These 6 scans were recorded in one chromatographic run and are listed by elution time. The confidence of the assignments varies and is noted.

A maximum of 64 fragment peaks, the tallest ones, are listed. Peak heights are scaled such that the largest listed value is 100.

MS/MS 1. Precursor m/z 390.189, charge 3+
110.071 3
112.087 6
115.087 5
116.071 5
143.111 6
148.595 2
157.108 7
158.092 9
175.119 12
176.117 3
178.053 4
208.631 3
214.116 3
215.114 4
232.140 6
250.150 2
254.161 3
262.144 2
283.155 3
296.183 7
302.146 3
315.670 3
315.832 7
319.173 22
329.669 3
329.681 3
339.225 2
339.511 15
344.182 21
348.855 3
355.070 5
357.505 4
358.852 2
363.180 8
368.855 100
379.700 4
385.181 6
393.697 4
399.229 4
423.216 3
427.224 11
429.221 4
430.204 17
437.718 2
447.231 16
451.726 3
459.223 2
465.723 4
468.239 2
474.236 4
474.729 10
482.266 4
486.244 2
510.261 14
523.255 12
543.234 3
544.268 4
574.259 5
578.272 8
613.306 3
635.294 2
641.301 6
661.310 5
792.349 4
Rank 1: RRMM[Oxidation]MQSGR (confidence 0.70); or RRM[Oxidation]MMQSGR (confidence 0.30)
Positional isomers that this scan does not fully resolve.
Labelled peaks (top candidate): precursor-CH4SO+++ = 368.855 | y3 = 319.173 | y4-NH3 = 430.204 | y4 = 447.231 | y1 = 175.119 | b3-NH3 = 427.224 | y1-NH3 = 158.092 | y5 = 578.272 | b2++ = 157.108 | b2-NH3 = 296.183 | immonium R-NH3 = 112.087 | y2 = 232.140 | b4-NH3 = 574.259 | y6-CH4SO = 661.310 | y2-NH3 = 215.114 | y7-CH4SO = 792.349 | y4-H2O = 429.221 | b3-NH3++ = 214.116 | y3-NH3 = 302.146 | b2-NH3++ = 148.595

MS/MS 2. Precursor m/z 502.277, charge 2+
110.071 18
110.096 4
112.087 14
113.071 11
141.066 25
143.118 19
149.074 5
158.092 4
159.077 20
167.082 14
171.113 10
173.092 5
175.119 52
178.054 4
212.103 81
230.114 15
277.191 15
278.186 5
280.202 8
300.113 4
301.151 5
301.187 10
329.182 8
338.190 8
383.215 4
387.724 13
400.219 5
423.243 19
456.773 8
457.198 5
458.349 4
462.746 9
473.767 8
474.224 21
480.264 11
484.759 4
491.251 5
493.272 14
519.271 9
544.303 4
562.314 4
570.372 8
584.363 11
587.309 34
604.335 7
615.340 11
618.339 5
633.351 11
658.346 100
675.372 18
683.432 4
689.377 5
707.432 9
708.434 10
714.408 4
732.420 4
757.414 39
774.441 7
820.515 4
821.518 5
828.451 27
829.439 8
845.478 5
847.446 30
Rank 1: GTAVAIC[Carbamidomethyl]RR (confidence 0.99)
Monoisotopic mass: 1002.5393 Da | Share of listed intensity explained: 69% | Bonds covered: 7 of 8
Labelled peaks: y5-NH3 = 658.346 | b3-H2O = 212.103 | y1 = 175.119 | y6-NH3 = 757.414 | y4-NH3 = 587.309 | y7-NH3 = 828.451 | b2-H2O = 141.066 | y3-NH3 = 474.224 | b2 = 159.077 | internal AV-CO = 143.118 | y7++ = 423.243 | y5 = 675.372 | b3 = 230.114 | immonium R-NH3 = 112.087 | precursor-H2O++ = 493.272 | y6++ = 387.724 | internal AV = 171.113 | a4 = 301.187 | y8++ = 473.767 | y5++ = 338.190 | b4 = 329.182 | b8 = 829.439 | y4 = 604.335 | y6 = 774.441 | internal TA = 173.092 | b5 = 400.219 | y3 = 491.251 | y7 = 845.478 | y1-NH3 = 158.092

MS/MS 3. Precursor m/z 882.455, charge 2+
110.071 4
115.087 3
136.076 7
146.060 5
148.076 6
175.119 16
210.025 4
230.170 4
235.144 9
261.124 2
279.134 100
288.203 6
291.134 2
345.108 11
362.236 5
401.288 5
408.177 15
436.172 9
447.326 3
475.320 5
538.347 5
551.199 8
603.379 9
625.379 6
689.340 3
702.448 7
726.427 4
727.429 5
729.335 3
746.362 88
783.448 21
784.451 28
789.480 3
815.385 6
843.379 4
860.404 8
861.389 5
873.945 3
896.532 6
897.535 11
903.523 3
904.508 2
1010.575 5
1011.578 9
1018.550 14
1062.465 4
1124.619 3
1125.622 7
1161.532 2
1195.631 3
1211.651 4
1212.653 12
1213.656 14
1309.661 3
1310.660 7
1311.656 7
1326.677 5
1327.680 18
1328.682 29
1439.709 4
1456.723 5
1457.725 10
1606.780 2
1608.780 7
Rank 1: [TMTpro]-GIQVSNN[Deamidated]GPC[Carbamidomethyl]LGSR (confidence 0.95)
Monoisotopic mass: 1762.8957 Da | Share of listed intensity explained: 28% | Bonds covered: 9 of 13 | Source protein: Long-chain-fatty-acid--CoA ligase 1 (Acsl1, P41216)
Labelled peaks: y7 = 746.362 | y1 = 175.119 | b7 = 1018.550 | b3 = 603.379 | b4 = 702.448 | b2 = 475.320 | b1 = 362.236 | y8 = 861.389 | y10 = 1062.465 | y8-H2O = 843.379 | y7-NH3 = 729.335 | precursor-NH3++ = 873.945 | b5 = 789.480 | y6 = 689.340 | b6 = 903.523 | a2 = 447.326 | y11 = 1161.532

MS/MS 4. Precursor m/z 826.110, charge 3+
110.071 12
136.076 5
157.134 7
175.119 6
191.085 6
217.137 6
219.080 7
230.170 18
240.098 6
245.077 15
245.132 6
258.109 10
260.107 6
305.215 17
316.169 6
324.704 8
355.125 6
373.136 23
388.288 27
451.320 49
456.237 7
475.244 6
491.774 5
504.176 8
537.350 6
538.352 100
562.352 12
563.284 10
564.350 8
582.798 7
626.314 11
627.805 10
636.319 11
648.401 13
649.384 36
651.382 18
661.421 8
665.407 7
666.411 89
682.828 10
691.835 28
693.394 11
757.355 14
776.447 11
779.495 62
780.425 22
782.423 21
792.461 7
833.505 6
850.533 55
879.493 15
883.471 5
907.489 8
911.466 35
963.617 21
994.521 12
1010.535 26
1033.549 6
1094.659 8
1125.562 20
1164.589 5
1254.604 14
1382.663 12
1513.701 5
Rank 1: MSMK[TMTpro]EVDEQMLAIQSK[TMTpro] (confidence 0.99)
Monoisotopic mass: 2475.3032 Da | Share of listed intensity explained: 84% | Bonds covered: 13 of 15 | Source protein: Tubulin beta-3 chain (Tubb3, Q9ERD7)
Labelled peaks: y2 = 538.352 | y3 = 666.411 | y4 = 779.495 | y5 = 850.533 | y1 = 451.320 | y3-NH3 = 649.384 | b5 = 911.466 | b9++ = 691.835 | b6 = 1010.535 | internal DEQ = 373.136 | internal SMK[TMTpro]E = 780.425 | y6 = 963.617 | b4 = 782.423 | b7 = 1125.562 | internal SMK[TMTpro] = 651.382 | intact tag = 305.215 | internal DE = 245.077 | b8 = 1254.604 | b10++ = 757.355 | y3-H2O = 648.401 | internal K[TMTpro]E = 562.352 | b9 = 1382.663 | internal K[TMTpro]EVD = 776.447 | internal MK[TMTpro]E = 693.394 | b7++ = 563.284 | b9-H2O++ = 682.828 | b8++ = 627.805 | internal EQ = 258.109 | internal DEQM = 504.176 | internal K[TMTpro]EV = 661.421 | y7 = 1094.659 | y3-H2O++ = 324.704 | internal MK[TMTpro] = 564.350 | b2 = 219.080 | internal MK[TMTpro]EV = 792.461 | b5++ = 456.237 | internal EQ-H2O = 240.098 | internal DEQ-H2O = 355.125 | internal ML-CO = 217.137 | a2 = 191.085 | internal MLA = 316.169 | internal QM = 260.107 | internal ML = 245.132 | y5-NH3 = 833.505 | a5 = 883.471 | b10 = 1513.701

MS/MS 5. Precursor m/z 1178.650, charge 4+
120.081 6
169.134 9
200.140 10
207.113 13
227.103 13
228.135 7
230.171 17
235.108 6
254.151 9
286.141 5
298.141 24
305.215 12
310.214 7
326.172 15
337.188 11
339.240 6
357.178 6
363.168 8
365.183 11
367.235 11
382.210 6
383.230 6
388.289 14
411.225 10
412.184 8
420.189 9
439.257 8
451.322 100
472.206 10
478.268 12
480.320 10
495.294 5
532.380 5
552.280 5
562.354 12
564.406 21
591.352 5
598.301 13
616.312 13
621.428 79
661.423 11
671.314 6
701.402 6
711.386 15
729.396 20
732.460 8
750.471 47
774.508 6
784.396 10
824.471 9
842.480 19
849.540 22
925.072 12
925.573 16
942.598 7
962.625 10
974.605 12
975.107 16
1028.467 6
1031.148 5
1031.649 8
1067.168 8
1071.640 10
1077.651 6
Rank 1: SFQGPVLIGSAQGGVNIEDVAAENPEAIVK[TMTpro]EPIDIVEGIK[TMTpro] (confidence 0.90)
Monoisotopic mass: 4710.5617 Da | Share of listed intensity explained: 83% | Bonds covered: 16 of 39 | Source protein: Succinate--CoA ligase [ADP-forming] subunit beta, mitochondrial (Sucla2, Q9Z2I9)
Labelled peaks: y1 = 451.322 | y3 = 621.428 | y4 = 750.471 | internal PEA = 298.141 | y5 = 849.540 | y2 = 564.406 | b7 = 729.396 | b8 = 842.480 | y11++ M+1 = 925.573 | y12++ M+1 = 975.107 | b7-H2O = 711.386 | internal PID = 326.172 | a2 = 207.113 | b6-H2O = 598.301 | b6 = 616.312 | internal PE = 227.103 | internal K[TMTpro]E = 562.354 | y11++ = 925.072 | intact tag = 305.215 | y12++ = 974.605 | internal VK[TMTpro]E = 661.423 | internal GPVL = 367.235 | internal NIED = 472.206 | internal PEAI = 411.225 | y6 = 962.625 | internal NI-CO = 200.140 | internal PVLIG = 480.320 | b8-H2O = 824.471 | b4 = 420.189 | internal GPV = 254.151 | b3 = 363.168 | internal AENP = 412.184 | y13++ M+1 = 1031.649 | y4-H2O = 732.460 | internal PIDI = 439.257 | internal PEAIVK[TMTpro] = 942.598 | internal NI = 228.135 | internal PVL = 310.214 | b2 = 235.108 | y7 = 1077.651 | internal QGPV = 382.210 | a7 = 701.402 | internal IVK[TMTpro]E = 774.508 | internal NIE = 357.178 | immonium F = 120.081 | internal VK[TMTpro] = 532.380 | internal DVA = 286.141 | y13++ = 1031.148

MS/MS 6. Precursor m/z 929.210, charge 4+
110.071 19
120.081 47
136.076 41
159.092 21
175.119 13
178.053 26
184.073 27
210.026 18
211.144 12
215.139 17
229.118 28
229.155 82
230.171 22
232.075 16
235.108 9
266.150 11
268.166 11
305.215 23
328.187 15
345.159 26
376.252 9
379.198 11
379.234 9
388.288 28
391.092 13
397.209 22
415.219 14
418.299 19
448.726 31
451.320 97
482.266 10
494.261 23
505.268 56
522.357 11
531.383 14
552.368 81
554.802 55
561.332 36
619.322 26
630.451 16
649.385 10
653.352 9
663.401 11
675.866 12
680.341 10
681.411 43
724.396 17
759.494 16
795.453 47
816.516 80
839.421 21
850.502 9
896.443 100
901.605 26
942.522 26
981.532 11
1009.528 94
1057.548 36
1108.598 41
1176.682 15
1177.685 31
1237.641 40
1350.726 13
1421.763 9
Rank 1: [TMTpro]-AGQYDGLVELATIC[Carbamidomethyl]ALC[Carbamidomethyl]N[Deamidated]DSSLDFNETK[TMTpro] (confidence 0.85); or another sequence or form (confidence 0.15)
Monoisotopic mass: 3712.8097 Da | Share of listed intensity explained: 53% | Bonds covered: 16 of 27 | Source protein: Sarcoplasmic/endoplasmic reticulum calcium ATPase 1 (Atp2a1, Q8R429)
Labelled peaks: b6 = 896.443 | y1 = 451.320 | b7 = 1009.528 | y2 = 552.368 | y4 = 795.453 | immonium F = 120.081 | y3 = 681.411 | b8 = 1108.598 | immonium Y = 136.076 | b9 = 1237.641 | b3 = 561.332 | y6 = 1057.548 | internal VE = 229.118 | internal IC[Carbamidomethyl]A = 345.159 | y5 = 942.522 | intact tag = 305.215 | b5 = 839.421 | internal TI = 215.139 | b4 = 724.396 | internal C[Carbamidomethyl]A = 232.075 | internal ELAT = 415.219 | b10 = 1350.726 | internal C[Carbamidomethyl]N[Deamidated]D = 391.092 | a7 = 981.532 | y3-H2O = 663.401 | b11 = 1421.763 | b1 = 376.252

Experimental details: The study covers Acyrthosiphon pisum and Mus musculus. Sample details: material: tissue membrane protein fraction (pooled TMT mix of six tissues); tmt channels: kidney, heart, brain, liver, brown adipose tissue, white adipose tissue (2 replicates each), tissue mixture; extract: SDC-ACE enriched de-palmitoylated peptides; method: TMTpro labelling, high pH RP fractionation, Orbitrap Exploris 480, HCD; fraction: high pH fraction 05. The peptides come from proteins digested with trypsin. Peptide fragmentation: HCD.